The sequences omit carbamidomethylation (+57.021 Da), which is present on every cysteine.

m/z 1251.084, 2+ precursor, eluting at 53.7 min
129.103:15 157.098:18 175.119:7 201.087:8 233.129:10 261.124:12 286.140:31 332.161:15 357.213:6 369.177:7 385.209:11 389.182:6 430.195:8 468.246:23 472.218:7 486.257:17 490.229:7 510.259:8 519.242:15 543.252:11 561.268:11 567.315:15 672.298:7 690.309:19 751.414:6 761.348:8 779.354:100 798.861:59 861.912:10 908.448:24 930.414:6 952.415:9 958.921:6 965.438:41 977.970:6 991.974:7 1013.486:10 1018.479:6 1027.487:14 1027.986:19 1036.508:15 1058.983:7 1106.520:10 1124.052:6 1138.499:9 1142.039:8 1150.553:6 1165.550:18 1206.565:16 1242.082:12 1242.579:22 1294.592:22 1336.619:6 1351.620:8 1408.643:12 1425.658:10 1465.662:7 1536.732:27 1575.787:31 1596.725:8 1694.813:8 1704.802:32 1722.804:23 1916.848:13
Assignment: GVEVTVGHEQEEGGKWPYAGTAEA, probability 99%
Modifications: none
Matched intensity: 76%
Source protein: Glutamine amidotransferase-like class 1 domain-containing protein 3, mitochondrial (GATD3, P0DPI2)
Protein's organism: Homo sapiens
Order not fixed by the main ion series: G1-V2, H8-E9, P17-Y18, G20-T21
Fragment matches: 129.103 [a2]; 157.098 [b2]; 201.087 [y2-H2O]; 233.129 [int. PY-CO]; 261.124 [int. PY]; 286.140 [b3]; 332.161 [int. PYA]; 357.213 [a4]; 385.209 [b4]; 389.182 [int. PYAG]; 430.195 [y5-H2O]; 468.246 [b5-H2O]; 486.257 [b5]; 490.229 [int. PYAGT]; 519.242 [y6]; 561.268 [int. PYAGTA]; 567.315 [b6-H2O]; 761.348 [y8-H2O]; 779.354 [y8]; 861.912 [b16 2+]; 908.448 [b9]; 930.414 [y17 2+]; 958.921 [y18 2+]; 965.438 [y9]; 991.974 [b18 2+]; 1027.487 [b19 2+]; 1027.986 [b19 2+ iso1]; 1036.508 [b10]; 1058.983 [y20 2+]; 1106.520 [b21 2+]; 1142.039 [b22 2+]; 1150.553 [y11]; 1165.550 [b11]; 1206.565 [b23 2+]; 1242.082 [p-H2O 2+]; 1242.579 [p-NH3 2+]; 1294.592 [b12]; 1336.619 [y13]; 1351.620 [b13]; 1408.643 [b14]; 1465.662 [y14]; 1536.732 [b15]; 1694.813 [a16]; 1704.802 [b16-H2O]; 1722.804 [b16]; 1916.848 [y18]

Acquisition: The sample was obtained from Homo sapiens. Recorded for this sample: material: bladder tissue; method: LC-MS/MS, Q Exactive HF. Acquired with HCD fragmentation.